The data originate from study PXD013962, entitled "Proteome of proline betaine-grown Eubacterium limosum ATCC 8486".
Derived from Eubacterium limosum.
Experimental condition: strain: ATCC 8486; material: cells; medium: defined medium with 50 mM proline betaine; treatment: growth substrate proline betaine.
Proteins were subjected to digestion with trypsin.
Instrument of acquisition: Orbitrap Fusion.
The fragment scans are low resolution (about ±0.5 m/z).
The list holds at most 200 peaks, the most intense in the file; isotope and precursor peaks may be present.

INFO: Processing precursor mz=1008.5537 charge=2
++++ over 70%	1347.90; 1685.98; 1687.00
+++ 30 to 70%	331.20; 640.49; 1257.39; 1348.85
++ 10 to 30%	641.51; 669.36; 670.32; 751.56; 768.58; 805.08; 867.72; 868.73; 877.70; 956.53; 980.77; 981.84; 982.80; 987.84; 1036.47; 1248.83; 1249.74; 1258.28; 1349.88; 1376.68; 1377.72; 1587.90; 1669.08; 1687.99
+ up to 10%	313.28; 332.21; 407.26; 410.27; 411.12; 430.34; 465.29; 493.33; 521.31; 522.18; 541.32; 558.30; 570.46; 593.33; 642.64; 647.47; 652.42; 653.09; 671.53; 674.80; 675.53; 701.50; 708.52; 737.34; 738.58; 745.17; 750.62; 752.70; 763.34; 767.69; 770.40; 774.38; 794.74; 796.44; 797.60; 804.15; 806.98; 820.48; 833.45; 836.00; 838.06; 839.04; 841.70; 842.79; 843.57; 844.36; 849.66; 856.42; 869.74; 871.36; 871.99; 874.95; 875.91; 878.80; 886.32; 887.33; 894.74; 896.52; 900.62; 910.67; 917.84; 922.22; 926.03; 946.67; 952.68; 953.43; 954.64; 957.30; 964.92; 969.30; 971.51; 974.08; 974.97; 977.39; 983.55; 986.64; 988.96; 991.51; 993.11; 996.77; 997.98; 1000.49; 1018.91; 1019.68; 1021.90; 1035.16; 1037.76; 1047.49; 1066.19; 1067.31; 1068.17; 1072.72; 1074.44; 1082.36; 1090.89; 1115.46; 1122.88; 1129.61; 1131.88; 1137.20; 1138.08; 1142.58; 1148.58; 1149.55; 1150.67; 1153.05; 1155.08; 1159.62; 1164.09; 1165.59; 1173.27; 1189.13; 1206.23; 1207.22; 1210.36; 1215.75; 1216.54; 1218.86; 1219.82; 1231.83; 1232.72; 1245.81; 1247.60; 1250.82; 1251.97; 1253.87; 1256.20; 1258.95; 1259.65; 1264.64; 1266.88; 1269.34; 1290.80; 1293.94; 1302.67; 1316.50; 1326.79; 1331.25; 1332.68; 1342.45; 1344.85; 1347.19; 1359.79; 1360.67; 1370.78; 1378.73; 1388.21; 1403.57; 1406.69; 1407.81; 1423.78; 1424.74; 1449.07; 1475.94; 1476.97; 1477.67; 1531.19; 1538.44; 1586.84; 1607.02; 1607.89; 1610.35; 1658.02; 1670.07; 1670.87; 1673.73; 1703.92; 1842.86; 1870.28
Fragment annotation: 1347.90: y13 | 1687.00: b15 M+1 | 1685.98: b15 | 1348.85: y13 M+1 | 331.20: y3 | 640.49: y6 | 1376.68: b12 | 1377.72: b12 M+1 | 669.36: b5 | 1248.83: b11 | 980.77: y9 | 751.56: y7-NH3 | 867.72: y8 | 641.51: y6 M+1 | 768.58: y7 | 1249.74: b11 M+1 | 670.32: b5 M+1 | 1669.08: b15-NH3 | 877.70: y16 2+ | 1036.47: b9 | 804.15: y15 2+ | 1000.49: prec-NH3 2+ | 410.27: b3 | 1149.55: b10 | 1150.67: b10 M+1 | 1359.79: b12-NH3 | 1607.02: y15 | 1586.84: b14 | 1475.94: y14 | 430.34: y4 | 1360.67: b12-NH3 M+1 | 1670.07: b15-NH3 M+1 | 313.28: y3-H2O | 752.70: y7-NH3 M+1 | 411.12: b3 M+1 | 541.32: b4 | 652.42: b5-NH3 | 1607.89: y15 M+1
Rank 1: YVFMQPNGVLVQPLVPSK
Reliability: almost certain
Elemental formula: C95H150N22O24S | Share of listed intensity explained: 51% | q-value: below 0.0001 | From protein: XRE family transcriptional regulator (B2M23_19735, A0AAC9W501) | Residues: 154-171 | Species: Eubacterium limosum | Residues the ladder does not order: Y1-V2, P6-V9, P13-L14, P16-K18